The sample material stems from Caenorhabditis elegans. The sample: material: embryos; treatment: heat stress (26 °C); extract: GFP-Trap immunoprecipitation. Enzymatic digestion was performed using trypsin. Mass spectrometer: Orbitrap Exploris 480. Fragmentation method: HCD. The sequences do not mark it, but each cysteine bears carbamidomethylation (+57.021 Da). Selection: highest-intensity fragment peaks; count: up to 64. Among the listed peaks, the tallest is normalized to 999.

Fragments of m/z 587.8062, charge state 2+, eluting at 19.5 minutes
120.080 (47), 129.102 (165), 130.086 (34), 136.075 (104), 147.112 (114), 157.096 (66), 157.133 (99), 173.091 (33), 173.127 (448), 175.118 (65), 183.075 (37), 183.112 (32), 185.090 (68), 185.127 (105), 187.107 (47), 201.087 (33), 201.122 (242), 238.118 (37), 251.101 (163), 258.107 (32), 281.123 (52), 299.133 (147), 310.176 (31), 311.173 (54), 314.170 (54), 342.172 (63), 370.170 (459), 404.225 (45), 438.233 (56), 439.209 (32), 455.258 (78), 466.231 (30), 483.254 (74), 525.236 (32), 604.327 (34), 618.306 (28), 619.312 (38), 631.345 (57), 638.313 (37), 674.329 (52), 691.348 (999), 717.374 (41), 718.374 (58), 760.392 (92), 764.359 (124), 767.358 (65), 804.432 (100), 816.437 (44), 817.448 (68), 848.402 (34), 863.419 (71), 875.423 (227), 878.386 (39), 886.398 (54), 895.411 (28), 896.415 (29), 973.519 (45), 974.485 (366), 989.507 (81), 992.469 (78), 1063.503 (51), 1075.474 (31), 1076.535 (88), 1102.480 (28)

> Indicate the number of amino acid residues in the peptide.
It contains 10 residues.

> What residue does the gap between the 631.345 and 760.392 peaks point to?
Delta = 129.047; match: glutamate (E) (residue mass 129.043).

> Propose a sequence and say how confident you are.
  TVVDENIQTR: fairly confident, 95%

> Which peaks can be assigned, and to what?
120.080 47 ?
129.102 165 ?
130.086 34 ?
136.075 104 ?
147.112 114 ?
157.096 66 ?
157.133 99 ?
173.091 33 ?
173.127 448 a2
175.118 65 y1
183.075 37 ?
183.112 32 b2-H2O
185.090 68 ?
185.127 105 ?
187.107 47 ?
201.087 33 ?
201.122 242 b2
238.118 37 ?
251.101 163 ?
258.107 32 ?
281.123 52 ?
299.133 147 ?
310.176 31 ?
311.173 54 ?
314.170 54 int(VVD)
342.172 63 ?
370.170 459 ?
404.225 45 y3
438.233 56 ?
439.209 32 ?
455.258 78 ?
466.231 30 ?
483.254 74 ?
525.236 32 ?
604.327 34 ?
618.306 28 ?
619.312 38 ?
631.345 57 y5
638.313 37 ?
674.329 52 ?
691.348 999 ?
717.374 41 ?
718.374 58 ?
760.392 92 y6
764.359 124 ?
767.358 65 ?
804.432 100 ?
816.437 44 ?
817.448 68 ?
848.402 34 ?
863.419 71 ?
875.423 227 y7
878.386 39 ?
886.398 54 ?
895.411 28 ?
896.415 29 ?
973.519 45 ?
974.485 366 y8
989.507 81 ?
992.469 78 ?
1063.503 51 ?
1075.474 31 ?
1076.535 88 ?
1102.480 28 ?
Apparently also in the isolation window: PSNAIPAGQYR/2 at m/z 587.30, with b2 185.090, b3 299.133, b4 370.170, b5 483.254, y6 691.348, y7 804.432, y9 989.507